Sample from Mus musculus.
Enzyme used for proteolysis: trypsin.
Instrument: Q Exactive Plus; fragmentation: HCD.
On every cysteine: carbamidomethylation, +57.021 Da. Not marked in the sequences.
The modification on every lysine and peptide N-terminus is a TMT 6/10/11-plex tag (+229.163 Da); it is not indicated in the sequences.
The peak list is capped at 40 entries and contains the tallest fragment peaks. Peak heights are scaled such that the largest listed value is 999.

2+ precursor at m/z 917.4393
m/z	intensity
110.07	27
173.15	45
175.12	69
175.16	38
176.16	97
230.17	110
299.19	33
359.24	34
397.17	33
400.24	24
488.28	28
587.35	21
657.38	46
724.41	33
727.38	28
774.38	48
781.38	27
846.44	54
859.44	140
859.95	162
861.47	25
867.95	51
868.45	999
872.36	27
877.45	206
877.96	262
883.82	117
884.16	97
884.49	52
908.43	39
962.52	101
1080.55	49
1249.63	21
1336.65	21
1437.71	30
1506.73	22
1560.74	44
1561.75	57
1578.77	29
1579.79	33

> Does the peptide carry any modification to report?
Yes, specifically phosphorylation on S1.

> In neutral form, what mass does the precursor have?
Multiplying (m/z − 1.00728) by 2 gives a neutral mass of 1832.864 Da.

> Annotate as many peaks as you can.
868.45: precursor-H3PO4++, 230.17: tag ion, 962.52: y8, 175.12: y1, 774.38: b6-H3PO4, 908.43: precursor-H2O++, 359.24: y3, 397.17: b1, 724.41: y6, 1437.71: y13, 488.28: y4, 872.36: b6, 110.07: imm. H, 861.47: y7, 400.24: b2-H3PO4, 1249.63: y11, 1336.65: y12, 587.35: y5

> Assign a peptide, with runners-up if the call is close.
S[Phospho]TSATDTHHVELAR (confidence 99%)

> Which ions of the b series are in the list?
b1 and b6.

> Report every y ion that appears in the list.
y1, y3, y4, y5, y6, y7, y8, y11, y12 and y13.

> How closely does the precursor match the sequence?
That is an error of +1.1 ppm, since the calculated m/z is 917.4383.